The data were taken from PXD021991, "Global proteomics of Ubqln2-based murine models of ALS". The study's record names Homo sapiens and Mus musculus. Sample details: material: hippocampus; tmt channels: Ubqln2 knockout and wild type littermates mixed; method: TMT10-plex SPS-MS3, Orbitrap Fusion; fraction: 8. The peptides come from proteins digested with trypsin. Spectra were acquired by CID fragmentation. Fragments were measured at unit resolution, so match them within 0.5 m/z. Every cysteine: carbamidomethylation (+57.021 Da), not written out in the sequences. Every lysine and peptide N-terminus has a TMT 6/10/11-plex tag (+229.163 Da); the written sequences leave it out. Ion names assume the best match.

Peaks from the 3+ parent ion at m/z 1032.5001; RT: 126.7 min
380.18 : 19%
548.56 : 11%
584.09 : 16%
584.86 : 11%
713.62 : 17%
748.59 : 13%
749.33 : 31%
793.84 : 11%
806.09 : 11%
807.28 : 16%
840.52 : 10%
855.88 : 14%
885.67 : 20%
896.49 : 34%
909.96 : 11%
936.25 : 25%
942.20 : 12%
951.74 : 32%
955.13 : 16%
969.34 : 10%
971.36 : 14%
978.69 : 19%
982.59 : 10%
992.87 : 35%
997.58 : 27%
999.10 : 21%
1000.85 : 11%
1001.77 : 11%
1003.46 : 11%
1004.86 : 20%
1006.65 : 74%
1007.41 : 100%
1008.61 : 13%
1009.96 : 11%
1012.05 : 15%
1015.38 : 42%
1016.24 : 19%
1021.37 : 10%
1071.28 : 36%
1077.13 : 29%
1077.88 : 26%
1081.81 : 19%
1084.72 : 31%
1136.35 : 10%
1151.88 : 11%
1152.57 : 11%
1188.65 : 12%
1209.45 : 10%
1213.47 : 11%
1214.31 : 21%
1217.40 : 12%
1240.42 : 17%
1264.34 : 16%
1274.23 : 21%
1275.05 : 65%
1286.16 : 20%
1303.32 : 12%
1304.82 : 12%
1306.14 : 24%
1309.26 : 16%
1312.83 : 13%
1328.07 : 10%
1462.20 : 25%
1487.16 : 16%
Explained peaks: 548.56 is y3, 1084.72 is y7, 1213.47 is y8, 380.18 is b3^2, 584.09 is b6^2, 713.62 is b8^2, 749.33 is b9^2, 885.67 is b11^2, 942.20 is b12^2, 1006.65 is b13^2, 1071.28 is b14^2, 1152.57 is b15^2, 1275.05 is b17^2, 1303.32 is b18^2, 997.58 is b13-H2O^2
Shortlist:
- KGDEYDVCAICLEEYEDGDK (confidence 99%)
Modified residues: only the fixed ones
Elemental formula: C124[13C]12H210N27[15N]3O47S2
Theoretical neutral mass: 3094.4720 Da
Precursor error: +2.1 ppm
Matched intensity: 30%
Backbone bonds with an ion: 11 of 19
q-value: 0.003
Protein match: E3 ubiquitin-protein ligase RNF13 (Rnf13, O54965)
Protein positions: 233-252
Observed mass: 3094.478 Da
Order not shown by the fragments: K1-D3, E4-D6, V7-C8, I10-C11, E16-D17, D19-K20